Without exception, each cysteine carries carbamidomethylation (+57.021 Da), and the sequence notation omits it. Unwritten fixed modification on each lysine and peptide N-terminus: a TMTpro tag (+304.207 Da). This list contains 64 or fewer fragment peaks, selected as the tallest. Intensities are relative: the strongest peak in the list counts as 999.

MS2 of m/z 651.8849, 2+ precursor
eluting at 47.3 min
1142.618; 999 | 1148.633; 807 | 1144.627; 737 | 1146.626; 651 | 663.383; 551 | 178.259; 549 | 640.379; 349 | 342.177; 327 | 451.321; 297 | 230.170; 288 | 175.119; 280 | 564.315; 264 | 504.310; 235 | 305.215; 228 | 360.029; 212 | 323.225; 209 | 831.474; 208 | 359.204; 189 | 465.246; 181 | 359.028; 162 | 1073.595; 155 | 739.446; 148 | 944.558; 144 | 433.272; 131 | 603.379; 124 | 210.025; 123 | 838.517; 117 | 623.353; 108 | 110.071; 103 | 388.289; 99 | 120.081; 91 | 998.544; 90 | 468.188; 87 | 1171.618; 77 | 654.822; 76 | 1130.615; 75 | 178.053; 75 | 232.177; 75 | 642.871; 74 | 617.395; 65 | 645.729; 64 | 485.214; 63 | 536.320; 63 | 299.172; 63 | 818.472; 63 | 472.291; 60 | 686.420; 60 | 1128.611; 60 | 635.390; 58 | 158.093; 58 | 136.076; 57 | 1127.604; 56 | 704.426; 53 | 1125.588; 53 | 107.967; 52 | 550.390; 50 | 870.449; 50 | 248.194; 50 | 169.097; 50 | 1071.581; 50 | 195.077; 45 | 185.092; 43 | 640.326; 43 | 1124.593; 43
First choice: CVVPALPSR (good)
PTMs: only the fixed ones; Theoretical neutral mass: 1301.7450 Da; Error: +7.8 ppm; Bonds covered: 6 of 8; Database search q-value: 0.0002; Observed mass: 1301.755 Da
Marked peaks:
1142.618; 999 "?" | 1148.633; 807 "?" | 1144.627; 737 "?" | 1146.626; 651 "?" | 663.383; 551 "b3" | 178.259; 549 "?" | 640.379; 349 "y6" | 342.177; 327 "y3-17" | 451.321; 297 "?" | 230.170; 288 "?" | 175.119; 280 "y1" | 564.315; 264 "b2" | 504.310; 235 "?" | 305.215; 228 "whole tag" | 360.029; 212 "?" | 323.225; 209 "?" | 831.474; 208 "b5" | 359.204; 189 "y3" | 465.246; 181 "b1" | 359.028; 162 "?" | 1073.595; 155 "?" | 739.446; 148 "y7" | 944.558; 144 "b6" | 433.272; 131 "?" | 603.379; 124 "?" | 210.025; 123 "?" | 838.517; 117 "y8" | 623.353; 108 "y6-17" | 110.071; 103 "?" | 388.289; 99 "?" | 120.081; 91 "?" | 998.544; 90 "?" | 468.188; 87 "?" | 1171.618; 77 "?" | 654.822; 76 "?" | 1130.615; 75 "?" | 178.053; 75 "?" | 232.177; 75 "?" | 642.871; 74 "p-18^2" | 617.395; 65 "?" | 645.729; 64 "?" | 485.214; 63 "?" | 536.320; 63 "a2" | 299.172; 63 "?" | 818.472; 63 "?" | 472.291; 60 "y4" | 686.420; 60 "?" | 1128.611; 60 "?" | 635.390; 58 "a3" | 158.093; 58 "y1-17" | 136.076; 57 "?" | 1127.604; 56 "?" | 704.426; 53 "?" | 1125.588; 53 "?" | 107.967; 52 "?" | 550.390; 50 "?" | 870.449; 50 "?" | 248.194; 50 "?" | 169.097; 50 "?" | 1071.581; 50 "?" | 195.077; 45 "?" | 185.092; 43 "?" | 640.326; 43 "?" | 1124.593; 43 "?"

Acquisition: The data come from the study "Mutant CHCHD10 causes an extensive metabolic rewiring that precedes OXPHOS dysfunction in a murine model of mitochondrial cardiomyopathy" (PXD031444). Species: Mus musculus. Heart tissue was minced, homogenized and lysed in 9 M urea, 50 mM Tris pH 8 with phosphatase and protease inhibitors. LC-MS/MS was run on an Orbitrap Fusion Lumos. Recorded for this sample: material: heart. Proteolysis was carried out with trypsin. Instrument: Orbitrap Fusion Lumos, HCD.